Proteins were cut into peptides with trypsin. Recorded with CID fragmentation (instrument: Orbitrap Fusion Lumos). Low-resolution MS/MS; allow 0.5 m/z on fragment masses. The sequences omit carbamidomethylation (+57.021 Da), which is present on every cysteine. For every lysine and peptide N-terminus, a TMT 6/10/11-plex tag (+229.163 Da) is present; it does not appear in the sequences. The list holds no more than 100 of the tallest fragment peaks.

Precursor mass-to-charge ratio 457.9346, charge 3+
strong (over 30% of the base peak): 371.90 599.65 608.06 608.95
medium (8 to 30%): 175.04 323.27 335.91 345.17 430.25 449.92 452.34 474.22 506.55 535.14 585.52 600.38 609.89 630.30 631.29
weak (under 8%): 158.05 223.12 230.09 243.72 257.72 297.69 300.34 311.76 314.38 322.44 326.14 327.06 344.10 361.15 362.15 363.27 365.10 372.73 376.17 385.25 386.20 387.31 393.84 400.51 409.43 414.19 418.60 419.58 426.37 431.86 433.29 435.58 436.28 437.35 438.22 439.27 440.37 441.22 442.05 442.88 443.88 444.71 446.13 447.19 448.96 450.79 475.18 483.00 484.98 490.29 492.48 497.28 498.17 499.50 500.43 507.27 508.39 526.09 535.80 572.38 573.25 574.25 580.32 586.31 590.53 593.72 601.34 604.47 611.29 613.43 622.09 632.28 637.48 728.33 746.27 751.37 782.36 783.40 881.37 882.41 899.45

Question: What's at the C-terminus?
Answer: Arginine, written R.

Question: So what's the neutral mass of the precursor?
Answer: Taking the proton mass 1.00728 off the m/z and then multiplying by 3 gives 1370.782 Da.

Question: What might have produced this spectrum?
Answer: RQLDGVLGER [99%]

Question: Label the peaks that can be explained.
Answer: 175.04 y1, 361.15 y3, 474.22 y4, 630.30 y6, 386.20 b1, 371.90 b4²⁺, 449.92 b6²⁺, 506.55 b7²⁺, 535.14 b8²⁺, 599.65 b9²⁺

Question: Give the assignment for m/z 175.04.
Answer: The peak at m/z 175.04 belongs to y1, i.e. the last residue (R), charge 1+.

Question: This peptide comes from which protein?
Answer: Keratin, type II cytoskeletal 5 (Krt5, Q922U2), residues 222 to 231.

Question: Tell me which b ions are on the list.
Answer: b1, b4, b6, b7, b8 and b9.